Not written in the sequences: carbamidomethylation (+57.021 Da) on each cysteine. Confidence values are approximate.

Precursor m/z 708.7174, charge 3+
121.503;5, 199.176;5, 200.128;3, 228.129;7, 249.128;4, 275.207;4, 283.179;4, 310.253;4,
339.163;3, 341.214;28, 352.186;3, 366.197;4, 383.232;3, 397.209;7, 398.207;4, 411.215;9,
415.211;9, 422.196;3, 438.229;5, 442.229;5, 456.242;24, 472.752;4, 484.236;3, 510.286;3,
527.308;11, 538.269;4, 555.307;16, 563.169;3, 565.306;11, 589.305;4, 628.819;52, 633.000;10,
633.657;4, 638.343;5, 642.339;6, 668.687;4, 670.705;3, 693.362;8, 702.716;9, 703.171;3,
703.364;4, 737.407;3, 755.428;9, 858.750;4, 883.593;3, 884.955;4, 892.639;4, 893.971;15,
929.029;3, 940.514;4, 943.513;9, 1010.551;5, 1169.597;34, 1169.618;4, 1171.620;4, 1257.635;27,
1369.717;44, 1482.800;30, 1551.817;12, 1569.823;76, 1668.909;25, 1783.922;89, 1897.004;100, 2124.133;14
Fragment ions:
y4: 565.306
y5: 693.362
y7: 943.513
y9: 1169.597
y10^2+: 628.819
y11: 1369.717
y12: 1482.800
y13: 1569.823
y14: 1668.909
y15: 1783.922
y16: 1897.004
y17^3+: 670.705
b2: 228.129
b3: 341.214
b4: 456.242
b5: 555.307
b6: 642.339
b7: 755.428
y13-H2O: 1551.817
b4-H2O: 438.229
b7-H2O: 737.407
p-H2O^3+: 702.716
p: 2124.133
First choice: NLIDVSLLSPEHLQYLNR
Est. probability: 99%
Chemical formula: C95H154N26O29 | Calculated monoisotopic mass: 2123.1375 Da | Precursor error: -3.4 ppm | Backbone bonds with an ion: 12 of 17 | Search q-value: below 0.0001 | Species: Homo sapiens | Precursor neutral mass: 2123.130 Da | Order taken from the database: P10-E11, H12-L13, Y15-R18

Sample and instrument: enzyme=trypsin.